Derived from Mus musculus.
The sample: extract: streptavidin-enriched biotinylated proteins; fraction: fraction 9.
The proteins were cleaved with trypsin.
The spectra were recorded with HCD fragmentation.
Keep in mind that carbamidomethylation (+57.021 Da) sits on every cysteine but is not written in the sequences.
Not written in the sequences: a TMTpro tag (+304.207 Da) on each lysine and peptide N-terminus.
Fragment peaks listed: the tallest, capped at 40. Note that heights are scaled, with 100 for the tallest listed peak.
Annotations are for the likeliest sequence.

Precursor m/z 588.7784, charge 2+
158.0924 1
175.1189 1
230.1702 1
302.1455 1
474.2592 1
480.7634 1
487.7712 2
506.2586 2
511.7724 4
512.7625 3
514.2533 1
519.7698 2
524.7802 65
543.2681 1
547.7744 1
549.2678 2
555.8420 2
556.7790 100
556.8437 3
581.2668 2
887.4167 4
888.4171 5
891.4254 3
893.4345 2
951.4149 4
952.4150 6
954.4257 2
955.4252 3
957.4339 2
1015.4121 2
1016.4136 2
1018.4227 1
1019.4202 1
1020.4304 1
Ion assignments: 158.0924 y1-NH3; 175.1189 y1; 302.1455 y3-NH3; 556.7790 p-CH4SO(2+); 581.2668 b2-H2O
Candidate sequences:
  M(ox)M(ox)MQSGR	doubtful
  M(ox)MM(ox)QSGR	doubtful
  MM(ox)M(ox)QSGR	doubtful
These differ only in where the modification sits.
Precursor neutral mass: 1175.542 Da